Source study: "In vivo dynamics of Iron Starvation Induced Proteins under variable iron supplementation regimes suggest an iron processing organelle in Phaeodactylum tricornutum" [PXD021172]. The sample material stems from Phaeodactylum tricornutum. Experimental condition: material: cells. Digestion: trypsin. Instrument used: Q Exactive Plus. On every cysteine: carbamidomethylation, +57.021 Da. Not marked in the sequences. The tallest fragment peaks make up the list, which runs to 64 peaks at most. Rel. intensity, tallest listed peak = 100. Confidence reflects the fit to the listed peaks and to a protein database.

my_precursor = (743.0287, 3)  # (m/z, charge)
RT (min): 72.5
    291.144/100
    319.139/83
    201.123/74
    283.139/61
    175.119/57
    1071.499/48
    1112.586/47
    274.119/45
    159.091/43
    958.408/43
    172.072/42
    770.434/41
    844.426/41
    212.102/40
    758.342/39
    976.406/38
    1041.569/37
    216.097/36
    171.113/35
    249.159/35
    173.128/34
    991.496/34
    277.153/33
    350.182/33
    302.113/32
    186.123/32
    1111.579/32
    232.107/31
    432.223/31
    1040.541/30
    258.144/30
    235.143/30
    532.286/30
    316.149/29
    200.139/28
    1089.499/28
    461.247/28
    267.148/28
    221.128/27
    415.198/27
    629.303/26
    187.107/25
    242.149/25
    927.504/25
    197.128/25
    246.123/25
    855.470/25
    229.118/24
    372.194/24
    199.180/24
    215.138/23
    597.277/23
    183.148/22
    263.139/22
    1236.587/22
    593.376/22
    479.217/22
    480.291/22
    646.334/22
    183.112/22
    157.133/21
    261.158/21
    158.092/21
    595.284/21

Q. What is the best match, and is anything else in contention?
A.
- TNYLHEMSLFFTPNAWQK - 0.99

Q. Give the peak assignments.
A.
ion	m/z
y3	461.25
y4	532.29
y5	646.33
y6^2	372.19
y7	844.43
y8	991.50
b2	216.10
b5	629.30
b6	758.34
b8	976.41
b9	1089.50
y2-NH3	258.14
b8-H2O	958.41
b9-H2O	1071.50
PNA internal	283.14
PNAWQ internal	597.28
imm W	159.09